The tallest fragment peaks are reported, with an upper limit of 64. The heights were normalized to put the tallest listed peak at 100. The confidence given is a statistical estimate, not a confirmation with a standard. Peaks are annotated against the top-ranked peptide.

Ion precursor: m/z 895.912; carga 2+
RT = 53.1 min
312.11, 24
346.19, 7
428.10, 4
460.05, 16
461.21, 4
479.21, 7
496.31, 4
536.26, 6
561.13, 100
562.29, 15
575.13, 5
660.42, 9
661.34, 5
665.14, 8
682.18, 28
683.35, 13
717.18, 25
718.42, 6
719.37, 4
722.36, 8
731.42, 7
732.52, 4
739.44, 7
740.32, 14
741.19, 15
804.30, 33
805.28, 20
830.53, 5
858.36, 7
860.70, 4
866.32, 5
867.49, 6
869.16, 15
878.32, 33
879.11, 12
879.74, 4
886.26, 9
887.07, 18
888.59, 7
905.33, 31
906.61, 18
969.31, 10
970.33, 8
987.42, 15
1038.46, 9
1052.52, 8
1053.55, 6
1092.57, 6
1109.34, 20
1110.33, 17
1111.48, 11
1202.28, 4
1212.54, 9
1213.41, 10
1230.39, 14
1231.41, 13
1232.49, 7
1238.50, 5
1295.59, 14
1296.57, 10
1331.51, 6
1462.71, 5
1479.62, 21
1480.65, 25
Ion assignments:
346.19  y(3) +NGR
460.05  y(4) +N
561.13  y(5) +T
660.42  y(6) +V
717.18  y(7) +G
804.30  y(8) +S
905.33  y(9) +T
1052.52  y(10) +F
1109.34  y(11) +G
1238.50  y(12) +E
1295.59  y(13) +G
1479.62  y(15) +PS
740.32  y(15)++
312.11  b(3) +(+26)-NGN
496.31  b(5) +PS
682.18  b(7) +GE
739.44  b(8) +G
886.26  b(9) +F
987.42  b(10) +T
1230.39  b(13) +SGV
1331.51  b(14) +T
479.21  b(5)-NH3
536.26  b(6)-NH3
665.14  b(7)-NH3
722.36  b(8)-NH3
869.16  b(9)-NH3
969.31  b(10)-H2O
1212.54  b(13)-H2O
1213.41  b(13)-NH3
858.36  a(9)
887.07  p-H2O++
461.21  y(4) isotope
562.29  y(5) isotope
661.34  y(6) isotope
683.35  b(7) isotope
805.28  y(8) isotope
1053.55  y(10) isotope
1110.33  y(11) isotope
1231.41  b(13) isotope
1296.57  y(13) isotope
Best hit: (+26)-NGNPSGEGFTSGVTNNGR
Assignment confidence: good
Calculated monoisotopic mass: 1789.7980 Da
Explained intensity: 74%
Source protein: Outer membrane porin C (ompC, P06996)
Position in protein: 174-191
Measured neutral mass: 1789.809 Da
Residues whose order the peaks leave open: N1-N3, P4-S5, N16-R18

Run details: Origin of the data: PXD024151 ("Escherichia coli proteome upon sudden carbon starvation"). The specimen is from Escherichia coli. Sample details: material: cells. Cleaved with trypsin. The instrument was LTQ Orbitrap Elite, and the fragmentation method was CID. Fragment m/z values are accurate only to about 0.5.